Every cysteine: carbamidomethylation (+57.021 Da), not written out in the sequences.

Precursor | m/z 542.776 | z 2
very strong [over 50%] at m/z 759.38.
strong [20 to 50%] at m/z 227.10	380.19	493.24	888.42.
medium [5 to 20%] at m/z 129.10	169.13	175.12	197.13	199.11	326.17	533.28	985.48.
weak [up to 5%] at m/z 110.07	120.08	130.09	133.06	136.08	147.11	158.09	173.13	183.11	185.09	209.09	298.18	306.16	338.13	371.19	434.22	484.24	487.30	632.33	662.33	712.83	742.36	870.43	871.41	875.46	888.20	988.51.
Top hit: VPEPEVQMR
Certainty: 99%
Other contenders: -
Formula: C46H77N13O15S; Monoisotopic mass: 1083.5383 Da; Backbone bonds with an ion: 8 of 8; Stretches of unproven order: none
Peak labels:
158.09,y1-NH3
169.13,a2
175.12,y1
197.13,b2
199.11,PE-CO internal
209.09,PE-H2O internal
227.10,PE internal
298.18,a3
306.16,y2
326.17,b3
371.19,y6-H2O++
380.19,y6++
434.22,y3
484.24,y8-H2O++
493.24,y8++
533.28,y4
662.33,y5
759.38,y6
888.42,y7
985.48,y8

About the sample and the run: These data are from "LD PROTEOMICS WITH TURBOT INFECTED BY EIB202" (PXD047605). Taxon: Scophthalmus maximus. Conditions of this sample: material: liver lipid droplets; time: 48 hours post-injection; treatment: PBS injection (control). The digest was prepared with trypsin. MS instrument: Q Exactive HF | fragmentation: HCD.